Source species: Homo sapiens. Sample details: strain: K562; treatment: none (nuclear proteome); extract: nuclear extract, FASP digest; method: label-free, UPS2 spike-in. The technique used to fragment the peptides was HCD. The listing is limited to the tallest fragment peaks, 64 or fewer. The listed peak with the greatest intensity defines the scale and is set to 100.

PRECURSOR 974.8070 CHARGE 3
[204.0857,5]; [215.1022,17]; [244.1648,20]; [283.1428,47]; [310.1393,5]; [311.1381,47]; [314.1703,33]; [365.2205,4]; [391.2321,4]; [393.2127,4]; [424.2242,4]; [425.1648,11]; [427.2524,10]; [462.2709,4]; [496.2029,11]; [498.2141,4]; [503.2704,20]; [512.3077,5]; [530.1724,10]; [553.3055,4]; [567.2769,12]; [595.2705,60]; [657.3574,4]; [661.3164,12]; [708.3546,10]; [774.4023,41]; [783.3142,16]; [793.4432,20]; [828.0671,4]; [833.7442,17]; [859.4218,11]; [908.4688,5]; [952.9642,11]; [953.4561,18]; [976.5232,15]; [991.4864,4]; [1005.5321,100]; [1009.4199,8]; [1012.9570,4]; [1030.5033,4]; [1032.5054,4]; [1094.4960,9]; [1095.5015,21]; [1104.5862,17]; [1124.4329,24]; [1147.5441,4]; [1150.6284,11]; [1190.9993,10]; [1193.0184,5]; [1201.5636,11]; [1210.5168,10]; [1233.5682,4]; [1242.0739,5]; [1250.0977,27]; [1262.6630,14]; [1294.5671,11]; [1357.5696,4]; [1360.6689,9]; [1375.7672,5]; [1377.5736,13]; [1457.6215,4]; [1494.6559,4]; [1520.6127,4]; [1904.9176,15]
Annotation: 793.44 is y6, 908.47 is y7 +D, 1005.53 is y8 +P, 503.27 is y8++, 1104.59 is y9 +V, 1262.66 is y11 +GT, 1375.77 is y12 +L, 1904.92 is y17, 952.96 is y17++, 1201.56 is y22++, 1250.10 is y23++ +P, 311.14 is b2 +YF, 424.22 is b3 +L, 283.14 is a2, 310.14 is PPD internal, 425.16 is PPDD internal, 496.20 is PPDDA internal, 498.21 is PDDAV internal, 530.17 is PSDDD internal, 595.27 is PPDDAV internal
Proposed peptide: YFLPPDDAVPSDDDLGTVPDYNQLKK - 0.90
Mods: none; Calculated monoisotopic mass: 2921.3971 Da; Mass error: +0.7 ppm; Share of listed intensity explained: 50%; Backbone bonds with an ion: 10 of 25; Taxon: Homo sapiens; Observed mass: 2921.399 Da; Order not shown by the fragments: Y1-F2, P5-V9, P10-D14, G16-T17, Y21-K26